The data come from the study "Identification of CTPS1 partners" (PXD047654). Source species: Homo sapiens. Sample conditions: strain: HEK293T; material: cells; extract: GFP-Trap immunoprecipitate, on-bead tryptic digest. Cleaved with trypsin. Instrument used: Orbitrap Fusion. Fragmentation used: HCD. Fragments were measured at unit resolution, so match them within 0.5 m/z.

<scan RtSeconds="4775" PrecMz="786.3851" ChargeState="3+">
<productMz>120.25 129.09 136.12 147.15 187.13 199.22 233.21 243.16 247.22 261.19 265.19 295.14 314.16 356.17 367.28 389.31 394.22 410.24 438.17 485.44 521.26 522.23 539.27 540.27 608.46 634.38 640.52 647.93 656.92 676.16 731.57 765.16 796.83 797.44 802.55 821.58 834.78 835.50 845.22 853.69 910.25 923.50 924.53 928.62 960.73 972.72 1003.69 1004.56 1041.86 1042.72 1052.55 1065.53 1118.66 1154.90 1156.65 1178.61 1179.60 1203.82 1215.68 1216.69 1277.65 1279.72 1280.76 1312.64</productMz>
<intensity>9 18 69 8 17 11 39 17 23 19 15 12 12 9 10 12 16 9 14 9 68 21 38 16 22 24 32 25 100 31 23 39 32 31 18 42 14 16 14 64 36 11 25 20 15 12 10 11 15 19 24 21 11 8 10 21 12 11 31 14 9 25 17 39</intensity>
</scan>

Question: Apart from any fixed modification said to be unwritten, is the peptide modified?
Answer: Yes. Mods: cyclisation to pyroglutamate on the N-terminus and oxidation on M12.

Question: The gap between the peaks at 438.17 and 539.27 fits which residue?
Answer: The residue matching the gap of 101.10 is threonine (T), residue mass 101.05.

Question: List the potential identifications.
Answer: [Gln->pyro-Glu]-QYYTLLNQAPDM[Oxidation]LHRFYGK - 99%

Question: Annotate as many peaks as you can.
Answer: immonium F (120.25), immonium Y (136.12), y1 (147.15), y2-17 (187.13), a2 (247.22), y3 (367.28), a3 (410.24), b3 (438.17), b4-18 (521.26), b4-18 13C (522.23), b4 (539.27), b4 13C (540.27), b5-18 (634.38), y10^2 (640.52), y11^2 (676.16), y13^2 (796.83), b14-18^2 (835.50), y14^2 (853.69), y15^2 (910.25), y16^2 (960.73), y10 (1279.72), y10 13C (1280.76)

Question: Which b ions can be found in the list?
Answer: b3 and b4.

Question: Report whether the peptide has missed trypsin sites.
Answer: Uncut after R15; total 1.

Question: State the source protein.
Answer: Ras GTPase-activating protein-binding protein 1 (G3BP1, Q13283), residues 18 to 36.